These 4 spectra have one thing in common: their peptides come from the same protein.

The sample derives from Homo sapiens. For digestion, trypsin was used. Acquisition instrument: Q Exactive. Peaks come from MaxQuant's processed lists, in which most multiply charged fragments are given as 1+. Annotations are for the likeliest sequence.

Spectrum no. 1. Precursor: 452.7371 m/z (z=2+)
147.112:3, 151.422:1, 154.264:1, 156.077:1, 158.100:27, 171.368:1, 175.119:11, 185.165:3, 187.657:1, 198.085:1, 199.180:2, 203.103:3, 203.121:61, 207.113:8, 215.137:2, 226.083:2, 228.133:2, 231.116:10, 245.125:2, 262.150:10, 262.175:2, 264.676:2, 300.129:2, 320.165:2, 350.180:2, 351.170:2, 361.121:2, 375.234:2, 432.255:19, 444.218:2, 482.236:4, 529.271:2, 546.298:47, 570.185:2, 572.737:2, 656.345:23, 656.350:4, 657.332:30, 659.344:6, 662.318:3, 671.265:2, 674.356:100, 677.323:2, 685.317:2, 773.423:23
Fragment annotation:
  175.119 y1
  203.121 a2
  228.133 int(VQ)
  231.116 b2
  245.125 y2-NH3
  262.150 y2
  300.129 int(QNG)
  375.234 y3
  432.255 y4
  444.218 precursor-NH3(2+)
  529.271 y5-NH3
  546.298 y5
  656.345 y6-H2O
  657.332 y6-NH3
  674.356 y6
  773.423 y7
Match: MVQNGLSR [high, 99%]

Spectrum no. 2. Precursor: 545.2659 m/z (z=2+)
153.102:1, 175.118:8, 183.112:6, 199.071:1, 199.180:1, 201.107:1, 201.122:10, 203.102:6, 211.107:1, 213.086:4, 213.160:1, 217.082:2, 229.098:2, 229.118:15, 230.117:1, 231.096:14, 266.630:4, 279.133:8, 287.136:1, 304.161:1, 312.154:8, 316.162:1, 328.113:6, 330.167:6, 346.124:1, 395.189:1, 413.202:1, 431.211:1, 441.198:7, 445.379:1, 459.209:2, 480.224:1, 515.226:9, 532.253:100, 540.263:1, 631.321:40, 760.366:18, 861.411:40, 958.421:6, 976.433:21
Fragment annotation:
  175.118 y1
  199.071 int(DT-H2O)
  201.107 int(PM-CO)
  201.122 a2
  203.102 int(TE-CO)
  211.107 b2-H2O
  213.086 int(TE-H2O)
  217.082 int(DT)
  229.098 int(PM)
  229.118 b2
  231.096 int(TE)
  266.630 y4(2+)
  287.136 y2-NH3
  304.161 y2
  312.154 b3-H2O
  316.162 y5(2+)
  328.113 int(DTE-H2O)
  330.167 b3
  346.124 int(DTE)
  431.211 y7(2+)
  441.198 b4-H2O
  459.209 b4
  515.226 y4-NH3
  532.253 y4
  540.263 b5-H2O
  631.321 y5
  760.366 y6
  861.411 y7
  958.421 y8-H2O
  976.433 y8
Match: LDTEVPMER [high, 99%]

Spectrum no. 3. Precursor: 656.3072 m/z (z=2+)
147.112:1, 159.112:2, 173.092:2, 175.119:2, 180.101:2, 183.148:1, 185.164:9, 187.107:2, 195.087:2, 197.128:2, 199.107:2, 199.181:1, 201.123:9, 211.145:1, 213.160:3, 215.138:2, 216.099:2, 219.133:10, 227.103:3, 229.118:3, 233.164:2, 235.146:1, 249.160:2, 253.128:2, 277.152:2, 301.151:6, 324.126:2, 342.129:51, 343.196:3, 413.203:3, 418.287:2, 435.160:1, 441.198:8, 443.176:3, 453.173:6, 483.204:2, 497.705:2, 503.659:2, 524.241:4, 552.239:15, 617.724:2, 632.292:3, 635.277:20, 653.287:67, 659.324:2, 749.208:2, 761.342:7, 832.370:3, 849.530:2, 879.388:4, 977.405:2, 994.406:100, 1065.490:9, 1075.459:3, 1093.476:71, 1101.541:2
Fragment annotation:
  185.164 int(VL-CO)
  195.087 b2
  199.107 int(TP)
  201.123 y2-H2O
  213.160 int(VL)
  219.133 y2
  227.103 int(PE)
  229.118 int(EV)
  324.126 b3
  342.129 int(PED)
  435.160 b4-H2O
  441.198 int(PEDV)
  443.176 int(TPED)
  453.173 b4
  497.705 b9(2+)
  524.241 a5
  552.239 b5
  635.277 b6-H2O
  653.287 b6
  659.324 y6
  879.388 b8
  994.406 b9
  1075.459 b10-H2O
  1093.476 b10
Match: HGEEVTPEDVLS [high, 99%]

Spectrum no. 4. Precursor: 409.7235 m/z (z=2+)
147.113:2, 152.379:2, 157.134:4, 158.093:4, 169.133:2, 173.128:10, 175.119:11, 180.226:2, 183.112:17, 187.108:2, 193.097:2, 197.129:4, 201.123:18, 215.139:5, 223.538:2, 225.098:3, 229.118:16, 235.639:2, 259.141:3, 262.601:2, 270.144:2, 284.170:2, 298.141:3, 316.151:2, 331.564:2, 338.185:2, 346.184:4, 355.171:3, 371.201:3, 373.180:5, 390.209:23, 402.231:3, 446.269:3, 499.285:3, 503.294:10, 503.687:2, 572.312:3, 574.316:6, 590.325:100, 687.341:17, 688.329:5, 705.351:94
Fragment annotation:
  158.093 y1-NH3
  175.119 y1
  201.123 a2
  229.118 b2
  259.141 y2-NH3
  298.141 b3-H2O
  316.151 b3
  373.180 y3-NH3
  390.209 y3
  503.294 y4
  572.312 y5-H2O
  590.325 y5
  687.341 y6-H2O
  688.329 y6-NH3
  705.351 y6
Match: LDSLNTR [high, 99%]

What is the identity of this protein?
Pyruvate carboxylase, mitochondrial (PC, P11498).

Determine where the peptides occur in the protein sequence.
LDTEVPMER (822-830), MVQNGLSR (921-928), HGEEVTPEDVLS (998-1009), LDSLNTR (1030-1036).

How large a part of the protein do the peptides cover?
Coverage by residue: 36 of 1178 (3%).